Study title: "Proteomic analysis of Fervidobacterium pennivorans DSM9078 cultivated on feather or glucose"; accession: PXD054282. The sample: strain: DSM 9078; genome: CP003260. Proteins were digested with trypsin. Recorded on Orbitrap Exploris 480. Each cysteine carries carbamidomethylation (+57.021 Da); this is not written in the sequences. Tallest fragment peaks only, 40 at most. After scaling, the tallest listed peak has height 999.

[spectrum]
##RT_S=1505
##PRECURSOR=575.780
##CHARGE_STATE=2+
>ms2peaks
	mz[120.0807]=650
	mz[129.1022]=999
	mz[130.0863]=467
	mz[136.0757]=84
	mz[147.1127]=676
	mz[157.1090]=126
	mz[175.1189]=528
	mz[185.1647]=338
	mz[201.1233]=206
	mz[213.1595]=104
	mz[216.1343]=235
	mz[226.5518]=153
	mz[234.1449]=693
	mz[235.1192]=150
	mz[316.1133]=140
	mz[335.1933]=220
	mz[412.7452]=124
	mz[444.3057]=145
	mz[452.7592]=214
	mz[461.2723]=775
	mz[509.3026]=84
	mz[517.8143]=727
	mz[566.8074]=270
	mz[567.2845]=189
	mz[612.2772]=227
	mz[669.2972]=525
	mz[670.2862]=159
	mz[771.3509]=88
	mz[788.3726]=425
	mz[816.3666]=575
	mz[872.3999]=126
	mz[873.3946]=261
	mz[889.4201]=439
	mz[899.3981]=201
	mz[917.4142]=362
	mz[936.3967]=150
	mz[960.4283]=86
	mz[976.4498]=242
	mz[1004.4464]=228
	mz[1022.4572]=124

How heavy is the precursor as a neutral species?
Subtract 1.00728 from the m/z and multiply the result by 2: 1149.545 Da.

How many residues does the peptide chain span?
Peptide length = 9 residues.

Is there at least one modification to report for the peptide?
No reportable modification.

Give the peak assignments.
147.1127: y1
234.1449: y2
335.1933: y3
612.2772: b4
669.2972: b5
816.3666: b6
917.4142: b7
1004.4464: b8
129.1022: y1-H2O
130.0863: y1-NH3
216.1343: y2-H2O
899.3981: b7-H2O
788.3726: a6
889.4201: a7
976.4498: a8
120.0807: immonium F
136.0757: immonium Y

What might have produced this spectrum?
RYYEGFTSK (firm)

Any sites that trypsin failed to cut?
Number missed: 1, directly after R1.

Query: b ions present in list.
b4, b5, b6, b7 and b8.